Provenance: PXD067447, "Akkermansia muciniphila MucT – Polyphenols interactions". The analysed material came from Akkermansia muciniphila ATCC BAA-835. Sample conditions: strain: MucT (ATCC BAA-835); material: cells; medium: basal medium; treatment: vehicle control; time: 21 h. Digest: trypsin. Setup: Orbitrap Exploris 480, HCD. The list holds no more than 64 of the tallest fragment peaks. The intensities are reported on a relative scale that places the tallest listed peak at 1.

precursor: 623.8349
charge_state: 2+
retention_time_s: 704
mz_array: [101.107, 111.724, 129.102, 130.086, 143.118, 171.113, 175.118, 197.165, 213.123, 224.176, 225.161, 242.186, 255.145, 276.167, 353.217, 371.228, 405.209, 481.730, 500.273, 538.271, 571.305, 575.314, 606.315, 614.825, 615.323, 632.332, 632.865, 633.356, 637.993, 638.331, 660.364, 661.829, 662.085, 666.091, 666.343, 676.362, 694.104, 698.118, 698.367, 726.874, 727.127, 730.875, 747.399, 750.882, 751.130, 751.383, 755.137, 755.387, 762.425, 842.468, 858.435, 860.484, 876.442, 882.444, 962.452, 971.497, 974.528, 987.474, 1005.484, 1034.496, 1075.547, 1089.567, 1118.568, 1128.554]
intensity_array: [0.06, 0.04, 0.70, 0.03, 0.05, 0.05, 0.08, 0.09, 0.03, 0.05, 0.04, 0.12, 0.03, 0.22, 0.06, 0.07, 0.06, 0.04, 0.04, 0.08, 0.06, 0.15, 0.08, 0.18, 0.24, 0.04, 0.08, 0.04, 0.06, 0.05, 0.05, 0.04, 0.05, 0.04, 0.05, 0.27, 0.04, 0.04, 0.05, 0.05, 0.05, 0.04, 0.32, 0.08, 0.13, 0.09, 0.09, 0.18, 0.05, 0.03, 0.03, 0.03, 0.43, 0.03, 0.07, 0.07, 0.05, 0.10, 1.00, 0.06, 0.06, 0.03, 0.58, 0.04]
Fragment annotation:
  101.107 a1
  143.118 internal GI-CO
  171.113 internal GI
  175.118 y1
  224.176 b2-H2O
  225.161 b2-NH3
  242.186 b2
  276.167 y2
  353.217 b3-H2O
  371.228 b3
  405.209 y3
  500.273 b4
  571.305 b5
  575.314 y5
  614.825 p-H2O^2
  615.323 p-NH3^2
  676.362 y6
  747.399 y7
  842.468 b8
  858.435 y8-H2O
  876.442 y8
  971.497 b9
  987.474 y9-H2O
  1005.484 y9
  1118.568 y10
First choice: KLEEATGIETR
Certainty: 99%
Calculated monoisotopic mass: 1245.6565 Da
Error: -1.0 ppm
Backbone bonds with an ion: 9 of 10
Protein: ATP-dependent 6-phosphofructokinase (pfkA, B2UL30)
Residues: 267-277
Measured neutral mass: 1245.655 Da
Order not shown by the fragments: G7-I8